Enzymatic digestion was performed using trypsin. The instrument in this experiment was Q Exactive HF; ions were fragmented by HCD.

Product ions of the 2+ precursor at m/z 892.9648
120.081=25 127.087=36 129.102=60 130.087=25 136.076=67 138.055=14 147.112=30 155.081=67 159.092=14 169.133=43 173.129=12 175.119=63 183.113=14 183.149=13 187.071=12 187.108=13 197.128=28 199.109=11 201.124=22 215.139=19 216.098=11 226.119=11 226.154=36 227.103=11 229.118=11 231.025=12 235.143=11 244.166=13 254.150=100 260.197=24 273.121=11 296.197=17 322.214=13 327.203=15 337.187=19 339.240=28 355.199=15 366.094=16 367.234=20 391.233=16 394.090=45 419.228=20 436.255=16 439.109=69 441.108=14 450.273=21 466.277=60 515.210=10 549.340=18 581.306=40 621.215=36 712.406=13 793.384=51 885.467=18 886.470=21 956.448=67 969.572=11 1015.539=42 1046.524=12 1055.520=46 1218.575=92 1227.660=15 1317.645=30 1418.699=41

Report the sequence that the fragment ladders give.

The neutral mass calculated from the precursor m/z 892.9648 and charge 2+ is 1783.915 Da.

y-ion series, C-terminus onward, starting at 19.018 (water plus a proton):
y1 175.119: +156.101 = R
y3 466.277: +291.158 = possibly K + Y (order not shown)
y4 581.306: +115.029 = D
y6 793.384: +212.078 = possibly D + P (order not shown)
y7 956.448: +163.064 = Y
y8 1055.520: +99.072 = V
y9 1218.575: +163.055 = Y
y10 1317.645: +99.070 = V
y11 1418.699: +101.054 = T
Intact peptide (MH+) less the final y ion: 366.22 = unidentified residues

b-ion ladder, read starting at the N-terminus, from a single proton (1.007):
b2 155.081: +154.074 = possibly G + P (order not shown)
b3 254.150: +99.069 = V
b4 367.234: +113.084 = L/I

That gives {154.074}VLTVYVY{212.078}D{291.158}R; these steps do not settle the rest. Leu and Ile weigh the same, so both are written L.

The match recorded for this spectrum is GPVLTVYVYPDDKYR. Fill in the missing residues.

The gap of 154.074 is GP, calculated 154.074.
The gap of 212.078 is PD, calculated 212.080.
The gap of 291.158 is KY, calculated 291.158.
Peptide mass: 1783.914 Da (calculated).

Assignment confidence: secure, 99%
Explained peaks: [(175.119, "y1"), (466.277, "y3"), (581.306, "y4"), (793.384, "y6"), (956.448, "y7"), (1055.520, "y8"), (1218.575, "y9"), (1317.645, "y10"), (1418.699, "y11"), (155.081, "b2"), (254.150, "b3"), (367.234, "b4"), (450.273, "b5-18"), (549.340, "b6-18"), (712.406, "b7-18"), (127.087, "a2"), (226.154, "a3"), (339.240, "a4"), (169.133, "internal PV-28"), (173.129, "internal TV-28"), (183.113, "internal TV-18"), (197.128, "internal PV"), (201.124, "internal TV"), (215.139, "internal LT"), (136.076, "imm(Y)")]